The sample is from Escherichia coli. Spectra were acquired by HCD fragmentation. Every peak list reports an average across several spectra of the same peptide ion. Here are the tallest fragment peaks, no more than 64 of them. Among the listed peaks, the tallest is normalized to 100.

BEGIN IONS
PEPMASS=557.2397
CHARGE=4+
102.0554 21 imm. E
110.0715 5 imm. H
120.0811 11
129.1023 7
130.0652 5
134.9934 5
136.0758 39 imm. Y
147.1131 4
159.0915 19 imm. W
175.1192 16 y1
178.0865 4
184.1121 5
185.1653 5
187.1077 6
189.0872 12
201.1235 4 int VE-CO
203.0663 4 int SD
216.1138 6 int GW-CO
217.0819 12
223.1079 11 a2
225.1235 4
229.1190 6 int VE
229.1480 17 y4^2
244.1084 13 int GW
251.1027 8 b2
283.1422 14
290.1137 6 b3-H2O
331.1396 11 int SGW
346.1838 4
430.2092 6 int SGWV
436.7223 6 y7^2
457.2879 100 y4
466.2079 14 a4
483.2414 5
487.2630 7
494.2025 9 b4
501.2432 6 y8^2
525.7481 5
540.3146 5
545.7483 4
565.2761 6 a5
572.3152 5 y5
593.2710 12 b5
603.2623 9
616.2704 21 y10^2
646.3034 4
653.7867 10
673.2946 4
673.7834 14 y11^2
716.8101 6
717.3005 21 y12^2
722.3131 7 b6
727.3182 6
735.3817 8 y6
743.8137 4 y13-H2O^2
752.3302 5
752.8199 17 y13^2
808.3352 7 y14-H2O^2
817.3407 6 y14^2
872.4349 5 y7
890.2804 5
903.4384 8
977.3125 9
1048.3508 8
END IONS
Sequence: YSGWVEASDN(deam)DEHYDPGKR (near certain)
Modified residues: deamidation on N10
Formula: C96H132N26O36
Monoisotopic mass: 2224.9298 Da
Share of listed intensity explained: 70%
Order taken from the database: Y1-S2, G3-W4, N10-D11, P16-K18